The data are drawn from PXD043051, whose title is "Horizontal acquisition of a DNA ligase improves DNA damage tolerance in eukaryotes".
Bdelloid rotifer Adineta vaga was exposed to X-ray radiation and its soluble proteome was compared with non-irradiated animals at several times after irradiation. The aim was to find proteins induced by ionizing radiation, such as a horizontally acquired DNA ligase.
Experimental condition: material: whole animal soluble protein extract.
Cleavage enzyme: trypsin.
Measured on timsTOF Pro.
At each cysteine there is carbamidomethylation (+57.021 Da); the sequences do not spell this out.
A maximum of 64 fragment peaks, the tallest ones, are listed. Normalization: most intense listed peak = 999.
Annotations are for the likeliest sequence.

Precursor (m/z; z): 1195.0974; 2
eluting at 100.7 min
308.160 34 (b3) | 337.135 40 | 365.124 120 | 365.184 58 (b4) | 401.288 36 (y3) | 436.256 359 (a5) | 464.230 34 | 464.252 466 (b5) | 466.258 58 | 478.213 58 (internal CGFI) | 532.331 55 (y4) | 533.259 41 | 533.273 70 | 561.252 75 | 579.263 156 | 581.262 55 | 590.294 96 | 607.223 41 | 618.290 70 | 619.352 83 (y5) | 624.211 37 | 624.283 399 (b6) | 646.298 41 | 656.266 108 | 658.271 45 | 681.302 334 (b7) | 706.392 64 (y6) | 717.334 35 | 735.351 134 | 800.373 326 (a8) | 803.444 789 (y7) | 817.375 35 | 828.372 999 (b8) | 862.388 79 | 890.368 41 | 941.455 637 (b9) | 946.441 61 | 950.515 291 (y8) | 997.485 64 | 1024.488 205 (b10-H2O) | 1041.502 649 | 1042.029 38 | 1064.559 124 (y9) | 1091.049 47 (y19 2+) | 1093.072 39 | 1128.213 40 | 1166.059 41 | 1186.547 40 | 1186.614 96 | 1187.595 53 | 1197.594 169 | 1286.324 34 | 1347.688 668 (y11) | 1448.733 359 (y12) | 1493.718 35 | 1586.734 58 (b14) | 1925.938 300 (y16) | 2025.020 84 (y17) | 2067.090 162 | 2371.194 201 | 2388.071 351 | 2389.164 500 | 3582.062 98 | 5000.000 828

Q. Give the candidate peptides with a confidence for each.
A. (-17.03)-QPVGVCGFITPWNFPSSMILR
Match probability: 99%

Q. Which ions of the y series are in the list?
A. y3, y4, y5, y6, y7, y8, y9, y11, y12, y16, y17 and y19.